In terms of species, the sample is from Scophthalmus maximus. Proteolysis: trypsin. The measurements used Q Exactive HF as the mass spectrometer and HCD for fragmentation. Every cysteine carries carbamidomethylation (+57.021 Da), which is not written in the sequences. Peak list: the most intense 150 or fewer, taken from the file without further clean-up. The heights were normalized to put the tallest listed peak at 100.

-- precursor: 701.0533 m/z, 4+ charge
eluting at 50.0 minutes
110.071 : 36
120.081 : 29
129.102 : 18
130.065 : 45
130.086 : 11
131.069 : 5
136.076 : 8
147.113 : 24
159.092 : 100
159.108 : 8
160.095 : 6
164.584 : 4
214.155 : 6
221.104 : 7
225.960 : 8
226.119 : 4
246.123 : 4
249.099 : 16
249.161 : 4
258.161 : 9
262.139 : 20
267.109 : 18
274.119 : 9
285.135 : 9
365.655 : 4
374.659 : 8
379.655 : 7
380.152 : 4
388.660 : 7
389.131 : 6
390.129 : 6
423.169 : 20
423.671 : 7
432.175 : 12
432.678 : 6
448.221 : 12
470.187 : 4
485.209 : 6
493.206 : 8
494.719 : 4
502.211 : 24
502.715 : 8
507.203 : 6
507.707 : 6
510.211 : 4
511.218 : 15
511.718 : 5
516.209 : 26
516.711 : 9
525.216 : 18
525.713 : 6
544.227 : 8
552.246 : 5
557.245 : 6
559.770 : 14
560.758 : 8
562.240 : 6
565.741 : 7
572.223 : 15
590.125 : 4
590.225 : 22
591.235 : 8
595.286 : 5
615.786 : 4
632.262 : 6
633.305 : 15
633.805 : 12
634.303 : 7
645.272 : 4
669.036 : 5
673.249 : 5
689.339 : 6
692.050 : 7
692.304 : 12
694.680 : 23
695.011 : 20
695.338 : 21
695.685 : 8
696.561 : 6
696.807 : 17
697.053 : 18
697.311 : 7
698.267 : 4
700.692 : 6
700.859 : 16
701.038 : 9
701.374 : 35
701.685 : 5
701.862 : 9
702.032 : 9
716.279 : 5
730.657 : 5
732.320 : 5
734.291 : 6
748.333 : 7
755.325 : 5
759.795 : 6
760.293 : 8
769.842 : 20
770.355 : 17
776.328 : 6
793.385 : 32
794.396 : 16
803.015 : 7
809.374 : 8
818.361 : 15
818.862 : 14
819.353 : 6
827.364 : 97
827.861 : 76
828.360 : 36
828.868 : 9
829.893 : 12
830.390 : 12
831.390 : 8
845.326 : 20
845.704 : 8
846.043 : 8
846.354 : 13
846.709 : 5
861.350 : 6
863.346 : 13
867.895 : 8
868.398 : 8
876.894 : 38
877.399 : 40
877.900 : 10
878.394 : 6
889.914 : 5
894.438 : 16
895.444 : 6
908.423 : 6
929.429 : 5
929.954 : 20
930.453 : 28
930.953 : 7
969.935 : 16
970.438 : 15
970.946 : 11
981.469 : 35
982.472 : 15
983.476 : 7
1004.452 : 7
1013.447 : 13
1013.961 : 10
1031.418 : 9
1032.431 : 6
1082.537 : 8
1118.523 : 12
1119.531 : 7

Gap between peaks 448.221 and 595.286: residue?
The separation is 147.065, consistent with phenylalanine (F) at residue mass 147.068.

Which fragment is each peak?
Imm-H at 110.071 | Imm-F at 120.081 | y1-H2O at 129.102 | y1-NH3 at 130.086 | y1 at 147.113 | Imm-W at 159.092 | Imm-W isotope at 160.095 | internal WS-CO at 246.123 | b2-H2O at 249.099 | y2 at 262.139 | b2 at 267.109 | internal WS at 274.119 | internal FH at 285.135 | b6-H2O++ at 379.655 | b6++ at 388.660 | internal DGTD at 389.131 | b7-H2O++ at 423.169 | b7-H2O++ isotope at 423.671 | b7++ at 432.175 | b7++ isotope at 432.678 | y3 at 448.221 | internal EGHW at 510.211 | b8-H2O++ at 516.209 | b8-H2O++ isotope at 516.711 | b8++ at 525.216 | b8++ isotope at 525.713 | y9++ at 559.770 | a5 at 562.240 | b9-H2O++ at 565.741 | b5-H2O at 572.223 | b5 at 590.225 | y4 at 595.286 | b10++ at 632.262 | y10++ at 633.305 | y10++ isotope at 633.805 | y10++ 2nd isotope at 634.303 | parent-H2O++++ at 696.561 | parent-NH3++++ at 696.807 | parent-NH3++++ isotope at 697.053 | y12-H2O++ at 732.320 | b13-H2O++ at 759.795 | b13-H2O++ isotope at 760.293 | y13++ at 769.842 | y6 at 793.385 | y14-H2O++ at 818.361 | y14-H2O++ isotope at 818.862 | y14++ at 827.364 | y14++ isotope at 827.861 | y14++ 2nd isotope at 828.360 | y14++ 3rd isotope at 828.868 | b7-H2O at 845.326 | y21+++ at 845.704 | y21+++ isotope at 846.043 | b7 at 863.346 | y15-H2O++ at 867.895 | y15-H2O++ isotope at 868.398 | y15++ at 876.894 | y15++ isotope at 877.399 | y15++ 2nd isotope at 877.900 | y15++ 3rd isotope at 878.394 | y7 at 894.438 | y7 isotope at 895.444 | y16++ at 969.935 | y16++ isotope at 970.438 | y16++ 2nd isotope at 970.946 | y8 at 981.469 | y8 isotope at 982.472 | y8 2nd isotope at 983.476 | y17-H2O++ at 1004.452 | y17++ at 1013.447 | b8-H2O at 1031.418 | y9 at 1118.523 | y9 isotope at 1119.531

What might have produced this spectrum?
EHEGHWSWVDGTDFHSTPTFWDK
Confidence: firm, 99%

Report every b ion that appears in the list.
b2, b5, b6, b7, b8 and b10.

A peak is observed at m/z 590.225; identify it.
At m/z 590.225 the ion is b5, which denotes the first 5 residues (EHEGH), charge 1+.

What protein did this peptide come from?
C-type lectin domain-containing protein (F2P81_013740, A0A6A4SRL1), residues 151 to 173 (not unique: other genes encoding it, 2).